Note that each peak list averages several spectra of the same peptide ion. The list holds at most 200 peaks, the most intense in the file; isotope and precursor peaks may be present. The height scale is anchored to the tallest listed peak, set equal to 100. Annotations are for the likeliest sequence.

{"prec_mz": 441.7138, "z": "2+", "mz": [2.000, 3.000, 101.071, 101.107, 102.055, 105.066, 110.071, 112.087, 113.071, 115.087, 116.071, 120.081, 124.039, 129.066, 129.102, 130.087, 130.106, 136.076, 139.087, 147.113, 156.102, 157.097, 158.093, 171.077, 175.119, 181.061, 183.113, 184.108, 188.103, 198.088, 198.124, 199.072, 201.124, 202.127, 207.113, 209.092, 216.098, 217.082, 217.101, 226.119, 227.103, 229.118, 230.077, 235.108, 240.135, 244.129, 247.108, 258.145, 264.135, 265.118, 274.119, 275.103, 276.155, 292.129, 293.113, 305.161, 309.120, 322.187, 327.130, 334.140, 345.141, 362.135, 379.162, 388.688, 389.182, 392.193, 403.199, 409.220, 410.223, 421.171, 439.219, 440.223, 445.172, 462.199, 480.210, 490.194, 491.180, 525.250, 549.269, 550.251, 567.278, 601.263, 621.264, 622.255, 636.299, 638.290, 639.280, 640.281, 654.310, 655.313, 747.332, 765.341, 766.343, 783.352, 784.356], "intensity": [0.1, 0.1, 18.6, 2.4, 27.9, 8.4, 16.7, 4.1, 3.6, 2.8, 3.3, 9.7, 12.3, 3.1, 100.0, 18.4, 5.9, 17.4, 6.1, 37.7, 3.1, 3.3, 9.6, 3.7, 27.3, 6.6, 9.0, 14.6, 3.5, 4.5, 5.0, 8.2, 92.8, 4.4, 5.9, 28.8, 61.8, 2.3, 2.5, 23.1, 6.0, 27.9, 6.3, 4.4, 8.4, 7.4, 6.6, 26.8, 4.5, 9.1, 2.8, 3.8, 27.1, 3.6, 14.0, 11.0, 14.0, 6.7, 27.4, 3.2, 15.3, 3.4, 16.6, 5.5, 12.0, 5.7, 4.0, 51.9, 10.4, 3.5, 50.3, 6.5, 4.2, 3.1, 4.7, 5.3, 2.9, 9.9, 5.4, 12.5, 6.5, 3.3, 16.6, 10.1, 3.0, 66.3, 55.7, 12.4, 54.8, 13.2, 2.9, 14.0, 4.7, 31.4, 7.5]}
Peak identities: [(147.11, "y1 +K"), (276.16, "y2 +E"), (439.22, "y3 +Y"), (567.28, "y4 +Q"), (654.31, "y5 +S"), (783.35, "y6 +E"), (229.12, "b2 +VE"), (129.10, "y1-H2O"), (130.09, "y1-NH3"), (258.15, "y2-H2O"), (549.27, "y4-H2O"), (550.25, "y4-NH3"), (636.30, "y5-H2O"), (765.34, "y6-H2O"), (201.12, "a2"), (327.13, "int. ESQ-H2O"), (345.14, "int. ESQ"), (379.16, "int. SQY"), (421.17, "int. QYE"), (101.07, "Q immonium"), (101.11, "K immonium"), (102.06, "E immonium"), (136.08, "Y immonium"), (130.11, "y1-H2O 13C"), (202.13, "a2 13C"), (440.22, "y3 13C"), (655.31, "y5 13C"), (766.34, "y6-H2O 13C"), (784.36, "y6 13C")]
Ranking: {"VESQYEK": "99%"}
PTMs: none | Chemical formula: C38H59N9O15 | Theoretical neutral mass: 881.4131 Da | Cleavages seen: 6 of 6 | From protein: Uncharacterized protein YahO (yahO, P75694) | Residues: 33-39 | Taxon: Escherichia coli

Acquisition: The analysed material came from Escherichia coli. Fragmentation by HCD.